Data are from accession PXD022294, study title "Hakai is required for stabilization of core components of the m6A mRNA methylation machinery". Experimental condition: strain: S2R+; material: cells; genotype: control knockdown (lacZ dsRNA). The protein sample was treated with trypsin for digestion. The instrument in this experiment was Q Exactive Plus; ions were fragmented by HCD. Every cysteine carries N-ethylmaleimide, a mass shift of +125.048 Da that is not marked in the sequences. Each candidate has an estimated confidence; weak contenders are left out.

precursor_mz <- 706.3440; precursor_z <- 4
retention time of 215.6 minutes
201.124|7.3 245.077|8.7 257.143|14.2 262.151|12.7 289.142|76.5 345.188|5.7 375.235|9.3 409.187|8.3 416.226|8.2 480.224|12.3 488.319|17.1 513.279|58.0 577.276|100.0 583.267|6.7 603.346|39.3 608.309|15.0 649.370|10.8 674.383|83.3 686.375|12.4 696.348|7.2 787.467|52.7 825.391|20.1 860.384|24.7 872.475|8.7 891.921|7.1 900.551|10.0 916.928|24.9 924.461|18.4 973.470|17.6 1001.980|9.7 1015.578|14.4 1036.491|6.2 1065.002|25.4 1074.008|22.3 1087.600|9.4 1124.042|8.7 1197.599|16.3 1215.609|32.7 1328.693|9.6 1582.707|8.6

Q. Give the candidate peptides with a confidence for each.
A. M[Oxidation]ANHLLEVMDCALHLLGSGVPASM[Oxidation]R
Confidence: firm, 99%
Alternatives: none found

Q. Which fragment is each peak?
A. 257.143 = y5-CH4SO++; 289.142 = y5++; 345.188 = y3-CH4SO; 409.187 = y3; 416.226 = y4-CH4SO; 480.224 = y4; 513.279 = y5-CH4SO; 577.276 = y5; 583.267 = b5; 696.348 = b6; 825.391 = b7; 860.384 = b14++; 916.928 = b15++; 924.461 = b8; 973.470 = b16++; 1001.980 = b17++; 1036.491 = b18-H2O++; 1065.002 = b19-H2O++; 1074.008 = b19++; 1582.707 = b13

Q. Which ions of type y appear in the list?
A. y3, y4 and y5.